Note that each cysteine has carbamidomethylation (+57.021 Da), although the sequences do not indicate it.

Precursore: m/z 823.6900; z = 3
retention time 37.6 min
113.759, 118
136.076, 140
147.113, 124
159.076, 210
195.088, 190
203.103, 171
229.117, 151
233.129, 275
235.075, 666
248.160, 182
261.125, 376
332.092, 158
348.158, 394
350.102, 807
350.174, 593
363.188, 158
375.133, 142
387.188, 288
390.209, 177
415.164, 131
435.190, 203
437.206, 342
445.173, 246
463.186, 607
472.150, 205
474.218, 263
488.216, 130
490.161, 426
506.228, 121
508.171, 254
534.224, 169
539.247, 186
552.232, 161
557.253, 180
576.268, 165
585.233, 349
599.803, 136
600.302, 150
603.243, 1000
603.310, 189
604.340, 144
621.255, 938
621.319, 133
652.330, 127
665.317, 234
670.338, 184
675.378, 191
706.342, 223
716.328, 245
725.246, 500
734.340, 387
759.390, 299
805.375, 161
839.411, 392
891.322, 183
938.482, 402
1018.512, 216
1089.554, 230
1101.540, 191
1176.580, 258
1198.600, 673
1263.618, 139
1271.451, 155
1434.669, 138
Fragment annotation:
147.113  y1
248.160  y2
363.188  y3
839.411  y7
938.482  y8
1101.540  y9
1198.600  y10
599.803  y10++
195.088  b2
725.246  b7
1271.451  b12
891.322  b9-H2O
136.076  immonium Y
600.302  y10++ isotope
Peptide call: GHNEGDDPSM[Oxidation]TNPYVYDVVDTK
P(correct): 90%
Alternatives: n/a
Molecular formula: C104H153N27O41S; Monoisotopic mass: 2468.0438 Da; Precursor error: +1.8 ppm; Matched intensity: 20%; Backbone bonds with an ion: 9 of 21; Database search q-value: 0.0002; Precursor neutral mass: 2468.048 Da

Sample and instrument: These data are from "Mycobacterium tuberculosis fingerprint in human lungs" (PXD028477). Species listed for the study: Homo sapiens and Mycobacterium tuberculosis H37Rv. Digestion: trypsin. Source instrument: Q Exactive HF-X.